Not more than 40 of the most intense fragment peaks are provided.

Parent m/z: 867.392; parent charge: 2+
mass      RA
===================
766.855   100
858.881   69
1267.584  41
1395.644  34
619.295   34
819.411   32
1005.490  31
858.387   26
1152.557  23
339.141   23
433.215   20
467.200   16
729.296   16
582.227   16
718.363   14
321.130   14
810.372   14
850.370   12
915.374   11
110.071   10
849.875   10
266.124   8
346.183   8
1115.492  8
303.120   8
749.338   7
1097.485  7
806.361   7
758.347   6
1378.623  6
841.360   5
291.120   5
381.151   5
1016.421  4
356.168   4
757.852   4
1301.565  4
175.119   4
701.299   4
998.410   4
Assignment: NSHQDFWTVWSGNR
Match confidence: 99%
Runners-up: none close
Modifications: none | Elemental formula: C77H104N24O23 | Calculated monoisotopic mass: 1732.7706 Da | Intensity explained: 91% | Backbone bonds with an ion: 12 of 13 | Order taken from the database: G12-N13
Peak annotations: 110.071 = imm(H), 175.119 = y1, 266.124 = internal HQ, 321.130 = b3-H2O, 339.141 = b3, 346.183 = y3, 381.151 = internal HQD, 433.215 = y4, 467.200 = b4, 582.227 = b5, 619.295 = y5, 701.299 = a6, 718.363 = y6, 729.296 = b6, 757.852 = y12-H2O++, 758.347 = y12-NH3++, 766.855 = y12++, 810.372 = y13++, 819.411 = y7, 858.387 = precursor-H2O++, 858.881 = precursor-NH3++, 915.374 = b7, 998.410 = b8-H2O, 1005.490 = y8, 1016.421 = b8, 1097.485 = b9-H2O, 1115.492 = b9, 1152.557 = y9, 1267.584 = y10, 1301.565 = b10, 1378.623 = y11-NH3, 1395.644 = y11

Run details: Sample details: run type: standard. Which fragmentation method? HCD. The peptides are synthetic standards.